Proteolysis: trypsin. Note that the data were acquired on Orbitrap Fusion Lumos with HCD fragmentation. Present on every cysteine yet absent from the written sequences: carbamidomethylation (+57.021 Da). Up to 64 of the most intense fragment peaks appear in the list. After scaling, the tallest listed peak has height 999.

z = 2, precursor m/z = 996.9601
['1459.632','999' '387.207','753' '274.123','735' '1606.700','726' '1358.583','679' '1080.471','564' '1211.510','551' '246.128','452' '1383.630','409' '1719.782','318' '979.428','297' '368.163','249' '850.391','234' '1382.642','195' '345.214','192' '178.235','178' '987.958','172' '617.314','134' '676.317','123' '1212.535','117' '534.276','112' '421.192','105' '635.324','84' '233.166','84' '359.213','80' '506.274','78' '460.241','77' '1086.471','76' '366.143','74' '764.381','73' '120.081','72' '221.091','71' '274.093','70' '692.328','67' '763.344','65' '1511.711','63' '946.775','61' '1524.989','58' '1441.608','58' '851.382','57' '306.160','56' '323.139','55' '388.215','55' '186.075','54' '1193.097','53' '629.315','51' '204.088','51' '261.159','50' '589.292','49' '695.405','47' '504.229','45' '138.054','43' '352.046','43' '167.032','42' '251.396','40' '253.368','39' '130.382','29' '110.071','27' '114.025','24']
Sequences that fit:
#1 CLLFTFMTESSSEDPTK | 0.90
Modifications: only the fixed ones | Elemental formula: C86H133N19O31S2 | Theoretical neutral mass: 1991.8856 Da | Observed mass: 1991.906 Da | Residues whose order the peaks leave open: C1-L2, E9-S10, S12-E13, P15-K17
Annotation: [(120.08, "imm. F"), (233.17, "internal LF-CO"), (246.13, "a2"), (261.16, "internal LF"), (274.12, "b2"), (345.21, "y3"), (359.21, "a3"), (387.21, "b3"), (460.24, "y4"), (534.28, "b4"), (617.31, "b5-H2O"), (635.32, "b5"), (676.32, "y6"), (763.34, "y7"), (764.38, "b6-H2O"), (851.38, "y15-H2O++"), (979.43, "y9"), (1080.47, "y10"), (1211.51, "y11"), (1212.54, "b10-H2O"), (1358.58, "y12"), (1441.61, "y13-H2O"), (1459.63, "y13"), (1606.70, "y14"), (1719.78, "y15")]